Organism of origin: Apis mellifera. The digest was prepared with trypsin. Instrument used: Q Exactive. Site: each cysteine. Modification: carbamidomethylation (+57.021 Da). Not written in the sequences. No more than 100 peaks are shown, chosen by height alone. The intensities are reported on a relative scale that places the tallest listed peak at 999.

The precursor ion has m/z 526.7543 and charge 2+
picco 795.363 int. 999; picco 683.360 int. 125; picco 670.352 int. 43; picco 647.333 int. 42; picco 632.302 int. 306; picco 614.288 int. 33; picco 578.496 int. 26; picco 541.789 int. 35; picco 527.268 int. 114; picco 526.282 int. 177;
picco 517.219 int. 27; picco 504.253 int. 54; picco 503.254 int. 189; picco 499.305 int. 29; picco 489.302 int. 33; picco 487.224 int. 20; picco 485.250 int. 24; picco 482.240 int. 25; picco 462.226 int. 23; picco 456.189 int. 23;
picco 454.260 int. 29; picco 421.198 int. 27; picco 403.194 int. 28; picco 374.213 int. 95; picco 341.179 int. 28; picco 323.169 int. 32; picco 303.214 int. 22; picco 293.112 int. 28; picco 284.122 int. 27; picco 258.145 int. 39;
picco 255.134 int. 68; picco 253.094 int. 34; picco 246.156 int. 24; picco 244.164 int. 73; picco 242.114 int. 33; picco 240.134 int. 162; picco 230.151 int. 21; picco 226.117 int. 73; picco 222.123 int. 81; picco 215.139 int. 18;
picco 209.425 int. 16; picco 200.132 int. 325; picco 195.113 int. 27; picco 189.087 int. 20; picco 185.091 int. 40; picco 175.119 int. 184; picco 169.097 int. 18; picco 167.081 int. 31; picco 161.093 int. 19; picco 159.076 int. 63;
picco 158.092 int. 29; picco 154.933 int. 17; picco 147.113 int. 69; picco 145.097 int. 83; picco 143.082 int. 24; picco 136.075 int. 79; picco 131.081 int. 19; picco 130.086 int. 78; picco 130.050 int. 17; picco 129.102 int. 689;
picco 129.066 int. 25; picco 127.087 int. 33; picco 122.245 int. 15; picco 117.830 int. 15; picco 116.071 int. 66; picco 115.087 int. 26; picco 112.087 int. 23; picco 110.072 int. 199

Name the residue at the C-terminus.
R, arginine.

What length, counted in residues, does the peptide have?
Number of residues: 8.

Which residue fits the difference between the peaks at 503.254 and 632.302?
Between the peaks lies a gap of 129.048, matching glutamate (E), for which the residue mass is 129.043.

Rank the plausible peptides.
- EKYEEQAR [firm]

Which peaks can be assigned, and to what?
- 112.087: imm R-17
- 136.075: imm Y
- 158.092: y1-17
- 175.119: y1
- 230.151: a2
- 240.134: b2-18
- 246.156: y2
- 258.145: b2
- 293.112: int YE
- 374.213: y3
- 403.194: b3-18
- 462.226: y7^2
- 485.250: y4-18
- 503.254: y4
- 504.253: y4 13C
- 614.288: y5-18
- 632.302: y5
- 795.363: y6

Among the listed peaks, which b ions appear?
b2.

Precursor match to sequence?
m/z (calc) = 526.7540; error = +0.6 ppm.

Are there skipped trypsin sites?
Number missed: 1, directly after K2.

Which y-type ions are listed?
y1, y2, y3, y4, y5, y6 and y7.